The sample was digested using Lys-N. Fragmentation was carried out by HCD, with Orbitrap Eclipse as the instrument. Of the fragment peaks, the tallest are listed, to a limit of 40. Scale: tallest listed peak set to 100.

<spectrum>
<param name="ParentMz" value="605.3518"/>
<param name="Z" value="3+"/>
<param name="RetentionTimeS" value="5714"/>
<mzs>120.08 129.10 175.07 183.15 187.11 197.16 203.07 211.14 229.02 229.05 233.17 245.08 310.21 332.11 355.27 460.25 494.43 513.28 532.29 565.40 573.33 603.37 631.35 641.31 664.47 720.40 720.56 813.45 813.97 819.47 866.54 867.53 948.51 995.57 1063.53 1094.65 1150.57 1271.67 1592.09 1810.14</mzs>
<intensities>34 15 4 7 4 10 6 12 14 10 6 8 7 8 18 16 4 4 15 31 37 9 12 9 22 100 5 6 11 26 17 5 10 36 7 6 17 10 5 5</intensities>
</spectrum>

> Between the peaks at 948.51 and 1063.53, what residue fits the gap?
The residue matching the gap of 115.02 is aspartate (D), residue mass 115.03.

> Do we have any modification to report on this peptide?
No.

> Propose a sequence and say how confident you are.
KLLPLVSDEVFIRDVA - very strong

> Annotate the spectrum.
y6 720.40 | y5 573.33 | b9 995.57 | imm. F 120.08 | b5 565.40 | y7 819.47 | b6 664.47 | b3 355.27 | b8 866.54 | y10 1150.57 | y4 460.25 | int(FIRD) 532.29 | int(LP) 211.14 | y8 948.51 | int(PLVSDE) 641.31 | int(SDE) 332.11 | int(DE) 245.08 | int(PLV) 310.21 | y9 1063.53 | int(LP-CO) 183.15 | int(SD) 203.07 | b10 1094.65 | b14++ 813.45 | int(SD-CO) 175.07 | int(VS) 187.11